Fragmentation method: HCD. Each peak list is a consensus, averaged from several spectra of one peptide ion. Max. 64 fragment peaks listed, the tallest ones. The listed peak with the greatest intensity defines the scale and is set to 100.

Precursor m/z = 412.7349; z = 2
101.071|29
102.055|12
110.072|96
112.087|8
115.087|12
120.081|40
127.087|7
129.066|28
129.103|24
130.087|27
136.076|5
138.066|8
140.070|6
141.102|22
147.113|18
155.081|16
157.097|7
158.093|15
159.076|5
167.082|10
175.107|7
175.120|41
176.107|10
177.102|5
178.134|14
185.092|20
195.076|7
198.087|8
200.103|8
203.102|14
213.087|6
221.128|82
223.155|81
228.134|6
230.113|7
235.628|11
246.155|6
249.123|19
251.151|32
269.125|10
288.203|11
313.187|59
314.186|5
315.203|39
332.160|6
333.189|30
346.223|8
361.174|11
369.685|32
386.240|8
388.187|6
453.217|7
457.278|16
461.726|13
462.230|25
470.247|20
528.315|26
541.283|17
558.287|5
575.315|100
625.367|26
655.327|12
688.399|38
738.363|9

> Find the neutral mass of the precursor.
Take the m/z, subtract 1.00728, multiply what remains by 2, and you get 823.455 Da.

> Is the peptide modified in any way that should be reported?
The answer is no.

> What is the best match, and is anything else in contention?
1. GAAPAAAPAK [0.99]

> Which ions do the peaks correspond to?
101.071 -> a2 | 129.066 -> b2 | 129.103 -> y1-H2O | 130.087 -> y1-NH3 | 147.113 -> y1 | 200.103 -> b3 | 313.187 -> y7 2+ | 315.203 -> y3 | 386.240 -> y4 | 457.278 -> y5 | 528.315 -> y6 | 625.367 -> y7